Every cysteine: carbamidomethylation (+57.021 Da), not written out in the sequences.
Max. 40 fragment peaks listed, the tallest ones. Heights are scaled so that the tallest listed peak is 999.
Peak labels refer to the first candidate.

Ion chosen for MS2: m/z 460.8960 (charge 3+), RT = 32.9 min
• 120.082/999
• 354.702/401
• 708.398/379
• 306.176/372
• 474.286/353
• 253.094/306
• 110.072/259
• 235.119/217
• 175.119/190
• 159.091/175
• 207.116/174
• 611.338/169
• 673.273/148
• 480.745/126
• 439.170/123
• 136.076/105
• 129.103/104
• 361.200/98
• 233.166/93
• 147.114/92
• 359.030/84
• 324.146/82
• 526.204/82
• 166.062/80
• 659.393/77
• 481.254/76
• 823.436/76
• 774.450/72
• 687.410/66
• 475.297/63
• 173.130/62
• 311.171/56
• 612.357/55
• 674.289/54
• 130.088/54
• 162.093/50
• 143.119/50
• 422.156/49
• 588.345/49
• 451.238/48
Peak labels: {"110.072": "imm. H", "120.082": "imm. F", "159.091": "imm. W", "175.119": "y1", "207.116": "a2", "235.119": "int(PH)", "253.094": "int(HD)", "306.176": "y4^2", "324.146": "int(WH)", "354.702": "y5^2", "361.200": "y2", "474.286": "y3", "480.745": "y7^2", "526.204": "int(SWHD)", "611.338": "y4", "673.273": "b5", "708.398": "y5"}
Matches:
1. FSWHDPHLWR (near certain)
Modified residues: none
Formula: C67H85N19O14
Calculated monoisotopic mass: 1379.6523 Da
Matched intensity: 73%
Bonds covered: 6 of 9
Order not fixed by the main ion series: F1-W3, H4-D5

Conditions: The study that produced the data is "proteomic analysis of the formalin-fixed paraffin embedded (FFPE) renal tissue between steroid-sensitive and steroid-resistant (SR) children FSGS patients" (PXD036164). The sample was sourced from Homo sapiens. Conditions of this sample: material: kidney biopsy, formalin-fixed paraffin-embedded; clinical group: focal segmental glomerulosclerosis (children). The digest was prepared with trypsin. Tandem mass spectra were obtained on Q Exactive HF by means of HCD fragmentation.